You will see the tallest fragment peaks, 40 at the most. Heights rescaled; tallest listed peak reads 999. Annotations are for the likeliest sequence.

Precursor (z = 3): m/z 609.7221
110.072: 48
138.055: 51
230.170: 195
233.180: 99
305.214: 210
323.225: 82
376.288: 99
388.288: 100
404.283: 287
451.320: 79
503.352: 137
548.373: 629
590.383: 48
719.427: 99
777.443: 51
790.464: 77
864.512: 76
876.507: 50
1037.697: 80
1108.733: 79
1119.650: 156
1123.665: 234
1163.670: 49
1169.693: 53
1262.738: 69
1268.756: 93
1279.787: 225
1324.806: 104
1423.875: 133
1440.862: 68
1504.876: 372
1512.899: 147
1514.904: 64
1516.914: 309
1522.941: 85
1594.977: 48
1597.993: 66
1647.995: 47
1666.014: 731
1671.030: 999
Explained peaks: 548.373 (y2), 404.283 (b1), 1279.787 (b7), 305.214 (cleaved tag), 503.352 (b2), 1423.875 (y8), 1324.806 (y7), 719.427 (b4), 376.288 (a1), 1037.697 (y4), 1108.733 (y5), 451.320 (y1), 790.464 (b5), 590.383 (b3)
What it could be: {"(+304.21)-VVSEAGK(+304.21)PK(+304.21)": "high, 99%"}
Modified residues: a TMTpro tag on the N-terminus, a TMTpro tag on K7 and a TMTpro tag on K9 | Elemental formula: C64[13C]21H146N14[15N]6O22 | Theoretical neutral mass: 1826.1447 Da | Explained intensity: 34% | Bonds covered: 7 of 8 | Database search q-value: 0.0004 | Protein match: Heat shock-related 70 kDa protein 2 (HSPA2, A0A9F2WGJ4) | Measured neutral mass: 1826.144 Da

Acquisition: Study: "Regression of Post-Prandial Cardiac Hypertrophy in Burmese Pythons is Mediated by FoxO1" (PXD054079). Source organism: Python bivittatus. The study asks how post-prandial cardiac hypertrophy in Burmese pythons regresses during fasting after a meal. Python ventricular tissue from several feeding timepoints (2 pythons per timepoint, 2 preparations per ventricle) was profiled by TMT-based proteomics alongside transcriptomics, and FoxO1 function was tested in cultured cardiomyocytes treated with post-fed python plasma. Experimental condition: material: heart ventricle tissue; mixed: pooled feeding timepoints (TMT multiplex). Proteins were cut into peptides with trypsin. Acquisition was done on Q Exactive HF-X. These are deconvoluted peaks, so an ion of higher charge, the precursor included, can appear at its 1+ m/z.